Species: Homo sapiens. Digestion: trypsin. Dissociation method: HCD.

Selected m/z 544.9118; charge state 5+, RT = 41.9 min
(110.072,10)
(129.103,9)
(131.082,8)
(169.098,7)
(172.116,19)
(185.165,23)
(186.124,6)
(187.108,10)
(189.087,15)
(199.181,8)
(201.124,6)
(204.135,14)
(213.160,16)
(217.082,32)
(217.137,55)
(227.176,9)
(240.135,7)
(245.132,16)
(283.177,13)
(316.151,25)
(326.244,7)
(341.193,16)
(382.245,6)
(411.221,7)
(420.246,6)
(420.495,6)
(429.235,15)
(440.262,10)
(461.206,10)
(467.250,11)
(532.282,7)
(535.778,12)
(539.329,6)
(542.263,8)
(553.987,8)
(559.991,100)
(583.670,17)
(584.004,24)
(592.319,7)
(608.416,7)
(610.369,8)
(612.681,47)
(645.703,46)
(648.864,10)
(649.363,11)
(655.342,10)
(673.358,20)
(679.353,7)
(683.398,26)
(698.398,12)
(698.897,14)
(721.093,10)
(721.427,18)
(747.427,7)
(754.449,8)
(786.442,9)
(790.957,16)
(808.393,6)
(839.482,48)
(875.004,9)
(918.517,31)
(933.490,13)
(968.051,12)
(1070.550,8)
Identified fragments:
ion	m/z
y2	204.14
y3	341.19
y4	440.26
y5	539.33
y6	610.37
y7	747.43
y9	933.49
y9++	467.25
y10	1070.55
y10++	535.78
y11++	592.32
y12++	648.86
y13++	698.40
y15++	790.96
y16++	839.48
y16+++	559.99
y17++	875.00
y17+++	583.67
y18++	918.52
y18+++	612.68
y19++	968.05
y19+++	645.70
y20+++	683.40
y21+++	721.09
b2	245.13
b4	461.21
b6	673.36
b7	786.44
y1-H2O	129.10
y2-H2O	186.12
y2-NH3	187.11
b5-H2O	542.26
a2	217.14
int(AP)	169.10
int(VL-CO)	185.17
int(SE-CO)	189.09
int(LL-CO)	199.18
int(LS)	201.12
int(VL)	213.16
int(SE)	217.08
int(LL)	227.18
int(PGK)	283.18
int(SEV)	316.15
int(VLL)	326.24
int(PGKV)	382.25
int(LSEV)	429.24
int(PGKVIL)	608.42
immonium H	110.07
y17+++ iso1	584.00
y12++ iso1	649.36
y13++ iso1	698.90
y21+++ iso1	721.43
Matches:
1) MLSEVLLVSAPGKVILHGEHAVVHGK	confident
Theoretical neutral mass: 2719.5207 Da | Precursor mass error: +0.7 ppm | Explained intensity: 90% | Protein match: Mevalonate kinase (MVK, Q03426)